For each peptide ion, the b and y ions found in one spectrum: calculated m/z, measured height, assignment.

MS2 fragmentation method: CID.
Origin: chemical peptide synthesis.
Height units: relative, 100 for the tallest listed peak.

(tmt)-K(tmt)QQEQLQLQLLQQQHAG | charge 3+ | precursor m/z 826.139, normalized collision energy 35
- pic 284.135 / 5 y3
- pic 294.218 / 1 b1^2+
- pic 358.247 / 2 b2^2+
- pic 412.194 / 2 y4
- pic 422.276 / 4 b3^2+
- pic 447.743 / 2 y8^2+
- pic 486.798 / 11 b4^2+
- pic 540.253 / 4 y5
- pic 550.827 / 19 b5^2+
- pic 568.315 / 2 y10^2+
- pic 587.428 / 9 b1
- pic 607.369 / 16 b6^2+
- pic 632.344 / 7 y11^2+
- pic 668.311 / 10 y6
- pic 671.398 / 64 b7^2+
- pic 688.886 / 10 y12^2+
- pic 715.487 / 20 b2
- pic 727.940 / 41 b8^2+
- pic 752.915 / 20 y13^2+
- pic 781.395 / 15 y7
- pic 791.969 / 100 b9^2+
- pic 817.436 / 7 y14^2+
- pic 843.545 / 3 b3
- pic 848.512 / 66 b10^2+
- pic 881.466 / 2 y15^2+
- pic 894.479 / 10 y8
- pic 905.054 / 48 b11^2+
- pic 945.495 / 5 y16^2+
- pic 969.083 / 40 b12^2+
- pic 972.588 / 11 b4
- pic 1022.538 / 6 y9
- pic 1033.112 / 26 b13^2+
- pic 1097.141 / 48 b14^2+
- pic 1100.646 / 6 b5
- pic 1135.622 / 7 y10
- pic 1165.671 / 7 b15^2+
- pic 1213.730 / 5 b6
- pic 1263.680 / 3 y11
- pic 1341.789 / 4 b7
- pic 1376.765 / 2 y12
- pic 1454.873 / 3 b8
- pic 1582.932 / 1 b9

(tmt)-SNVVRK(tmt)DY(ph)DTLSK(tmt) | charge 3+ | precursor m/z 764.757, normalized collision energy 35
- pic 317.202 / 2 b1
- pic 376.276 / 15 y1
- pic 393.245 / 2 b5^2+
- pic 431.245 / 4 b2
- pic 463.308 / 14 y2
- pic 530.314 / 6 b3
- pic 571.874 / 7 b6^2+
- pic 576.392 / 7 y3
- pic 629.382 / 70 b4
- pic 677.440 / 76 y4
- pic 750.902 / 21 b8^2+
- pic 754.394 / 9 y8^2+
- pic 785.483 / 5 b5
- pic 792.466 / 6 y5
- pic 808.416 / 100 b9^2+
- pic 832.445 / 9 y9^2+
- pic 858.940 / 3 b10^2+
- pic 881.979 / 5 y10^2+
- pic 915.482 / 8 b11^2+
- pic 931.513 / 2 y11^2+
- pic 958.998 / 5 b12^2+
- pic 988.535 / 5 y12^2+
- pic 1035.496 / 40 y6
- pic 1150.523 / 4 y7
- pic 1257.768 / 3 b7

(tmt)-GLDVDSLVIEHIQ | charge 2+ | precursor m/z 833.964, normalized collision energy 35
- pic 397.219 / 4 y3
- pic 400.276 / 1 b2
- pic 515.303 / 14 b3
- pic 526.262 / 2 y4
- pic 527.282 / 2 y9^2+
- pic 614.371 / 3 b4
- pic 639.346 / 5 y5
- pic 690.872 / 21 y12^2+
- pic 704.388 / 87 b11^2+
- pic 729.398 / 13 b5
- pic 738.414 / 5 y6
- pic 760.930 / 100 b12^2+
- pic 816.430 / 15 b6
- pic 851.499 / 1 y7
- pic 929.514 / 6 b7
- pic 938.531 / 5 y8
- pic 1028.583 / 15 b8
- pic 1141.667 / 14 b9
- pic 1152.626 / 2 y10
- pic 1270.709 / 21 b10
- pic 1407.768 / 1 b11
- pic 1520.852 / 1 b12

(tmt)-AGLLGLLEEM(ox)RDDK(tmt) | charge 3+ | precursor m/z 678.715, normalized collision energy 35
- pic 376.276 / 100 y1
- pic 455.237 / 33 y5^2+
- pic 491.303 / 33 y2
- pic 754.502 / 33 b6
- pic 829.935 / 33 b13^2+
- pic 867.586 / 33 b7
- pic 1125.672 / 33 b9

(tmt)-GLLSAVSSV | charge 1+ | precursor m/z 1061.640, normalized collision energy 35
- pic 400.276 / 13 b2
- pic 513.360 / 23 b3
- pic 600.392 / 31 b4
- pic 671.429 / 70 b5
- pic 770.497 / 100 b6
- pic 857.529 / 50 b7
- pic 944.561 / 24 b8